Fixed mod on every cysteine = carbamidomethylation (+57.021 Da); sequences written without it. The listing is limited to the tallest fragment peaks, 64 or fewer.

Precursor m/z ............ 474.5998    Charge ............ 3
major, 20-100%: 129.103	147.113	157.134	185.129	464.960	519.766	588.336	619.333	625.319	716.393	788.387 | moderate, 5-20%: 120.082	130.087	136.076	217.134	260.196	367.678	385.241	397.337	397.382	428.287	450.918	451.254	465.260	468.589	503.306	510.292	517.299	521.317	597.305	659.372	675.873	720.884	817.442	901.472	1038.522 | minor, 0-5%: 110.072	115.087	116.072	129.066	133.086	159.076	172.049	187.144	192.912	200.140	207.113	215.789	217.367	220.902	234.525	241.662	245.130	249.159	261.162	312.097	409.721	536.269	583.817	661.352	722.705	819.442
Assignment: ALAKHLYDSYIK [0.99]
Mods: none; Elemental formula: C67H104N16O18; Theoretical neutral mass: 1420.7715 Da; Precursor error: +4.3 ppm; Cleavages seen: 10 of 11; From protein: Peroxisome proliferator-activated receptor gamma (PPARG, P37231); Location: 241-252
Peak assignments: 110.072 imm H, 129.103 y1-H2O, 130.087 y1-NH3, 136.076 imm Y, 147.113 y1, 157.134 a2, 185.129 b2, 200.140 int AK, 260.196 y2, 261.162 b5²⁺, 450.918 y11³⁺, 451.254 y11³⁺+i, 468.589 parent-H2O³⁺, 503.306 b5-H2O, 510.292 y4, 519.766 y8²⁺, 521.317 b5, 583.817 y9²⁺, 619.333 y10²⁺, 625.319 y5, 675.873 y11²⁺, 788.387 y6, 901.472 y7, 1038.522 y8

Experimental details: Species: Homo sapiens. Protease used: trypsin. Note that fragmentation was by HCD.